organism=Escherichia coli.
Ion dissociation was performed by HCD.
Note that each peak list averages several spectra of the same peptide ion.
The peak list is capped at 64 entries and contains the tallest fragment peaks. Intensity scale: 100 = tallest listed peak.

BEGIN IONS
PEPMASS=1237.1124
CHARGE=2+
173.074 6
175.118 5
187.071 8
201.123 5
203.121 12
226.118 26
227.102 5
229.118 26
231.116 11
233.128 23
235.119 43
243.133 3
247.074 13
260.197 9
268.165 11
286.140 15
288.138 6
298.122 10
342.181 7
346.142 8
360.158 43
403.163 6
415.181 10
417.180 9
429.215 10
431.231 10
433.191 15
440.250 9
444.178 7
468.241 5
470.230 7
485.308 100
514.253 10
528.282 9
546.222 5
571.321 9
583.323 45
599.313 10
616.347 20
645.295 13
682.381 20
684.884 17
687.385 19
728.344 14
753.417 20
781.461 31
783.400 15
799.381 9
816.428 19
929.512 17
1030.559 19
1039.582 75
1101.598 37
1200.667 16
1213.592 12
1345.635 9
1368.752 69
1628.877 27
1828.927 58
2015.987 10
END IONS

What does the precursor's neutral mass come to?
2472.210 Da, where the mass equals 2 times (m/z − 1.00728).

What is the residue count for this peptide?
It has 23 residues.

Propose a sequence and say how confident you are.
* LDMVGEPCPYPAVATLEAMPQLK 99%

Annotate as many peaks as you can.
485.31 y4
1368.75 y13
1828.93 y17
360.16 b3
1101.60 y10
1628.88 y15
229.12 b2
226.12 internal PQ
616.35 y5
687.39 y6
1030.56 y9
816.43 y7
684.88 y13(2+)
929.51 y8
1200.67 y11
286.14 internal VGE
645.30 b6
247.07 internal DM
203.12 internal MV-CO
268.17 internal PAV
231.12 internal MV
599.31 internal PYPAVA
298.12 internal PCP
429.22 internal PYPA
431.23 internal YPAV
260.20 y2
440.25 internal PAVAT
528.28 internal PYPAV
417.18 internal MVGE
346.14 internal DMV
187.07 internal GE
403.16 internal DMVG
288.14 internal MVG
227.10 internal EP
201.12 a2
243.13 internal LE

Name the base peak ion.
The peak at m/z 485.308 is the ion y4, which here means the last 4 residues (PQLK), charge 1+.

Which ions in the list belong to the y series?
y2, y4, y5, y6, y7, y8, y9, y10, y11, y13, y15 and y17.